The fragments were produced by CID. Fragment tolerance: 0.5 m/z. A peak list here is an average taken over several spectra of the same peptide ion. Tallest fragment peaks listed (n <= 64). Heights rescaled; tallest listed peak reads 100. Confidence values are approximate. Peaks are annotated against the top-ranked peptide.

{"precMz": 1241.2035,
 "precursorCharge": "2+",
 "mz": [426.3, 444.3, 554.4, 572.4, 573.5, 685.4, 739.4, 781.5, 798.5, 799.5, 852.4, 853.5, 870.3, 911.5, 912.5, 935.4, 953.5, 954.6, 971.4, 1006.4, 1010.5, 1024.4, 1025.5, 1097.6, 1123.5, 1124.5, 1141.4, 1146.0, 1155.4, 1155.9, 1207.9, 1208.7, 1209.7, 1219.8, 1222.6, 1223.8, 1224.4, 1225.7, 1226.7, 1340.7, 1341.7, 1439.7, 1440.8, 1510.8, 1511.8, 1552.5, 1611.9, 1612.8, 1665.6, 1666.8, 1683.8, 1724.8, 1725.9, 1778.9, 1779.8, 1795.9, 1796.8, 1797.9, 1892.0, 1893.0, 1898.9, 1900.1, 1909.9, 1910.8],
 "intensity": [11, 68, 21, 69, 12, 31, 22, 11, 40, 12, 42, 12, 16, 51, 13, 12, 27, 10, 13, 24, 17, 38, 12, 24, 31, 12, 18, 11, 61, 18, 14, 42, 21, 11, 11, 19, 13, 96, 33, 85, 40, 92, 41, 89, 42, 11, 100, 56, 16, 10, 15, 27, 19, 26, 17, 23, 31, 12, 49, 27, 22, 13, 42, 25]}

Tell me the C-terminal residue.
K (lysine).

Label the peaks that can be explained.
444.3 (y4), 572.4 (y5 +K), 685.4 (y6 +L), 798.5 (y7 +L), 911.5 (y8 +L), 1010.5 (y9 +V), 1097.6 (y10 +S), 1225.7 (y11 +Q), 1340.7 (y12 +D), 1439.7 (y13 +V), 1510.8 (y14 +A), 1611.9 (y15 +T), 1724.8 (y16 +L), 1795.9 (y17 +A), 1898.9 (y18 +C), 1006.4 (y19++ +L), 1155.4 (y22++ +PLS), 870.3 (b9), 971.4 (b10 +T), 1141.4 (b12 +AV), 1683.8 (b17), 1796.8 (b18 +L), 1909.9 (b19 +L), 426.3 (y4-H2O), 554.4 (y5-H2O), 781.5 (y7-NH3), 739.4 (b8-H2O), 852.4 (b9-H2O), 953.5 (b10-H2O), 1024.4 (b11-H2O), 1123.5 (b12-H2O), 1892.0 (b19-H2O), 1778.9 (b18-H2O or y17-NH3), 573.5 (y5 isotope), 799.5 (y7 isotope), 853.5 (b9-H2O isotope), 912.5 (y8 isotope), 954.6 (b10-H2O isotope), 1025.5 (b11-H2O isotope), 1124.5 (b12-H2O isotope), 1226.7 (y11 isotope), 1341.7 (y12 isotope), 1440.8 (y13 isotope), 1511.8 (y14 isotope), 1612.8 (y15 isotope), 1725.9 (y16 isotope), 1797.9 (b18 isotope), 1900.1 (y18 isotope), 1910.8 (b19 isotope)

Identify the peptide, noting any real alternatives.
1. ATPLSLCALTAVDQSVLLLKPEAK (prob. 0.99)

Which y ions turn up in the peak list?
y4, y5, y6, y7, y8, y9, y10, y11, y12, y13, y14, y15, y16, y17, y18, y19 and y22.

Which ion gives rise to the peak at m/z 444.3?
At m/z 444.3 the ion is y4, which denotes the last 4 residues (PEAK), charge 1+.

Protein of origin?
Alpha-1-macroglobulin (A1m, Q63041), residues 588 to 611.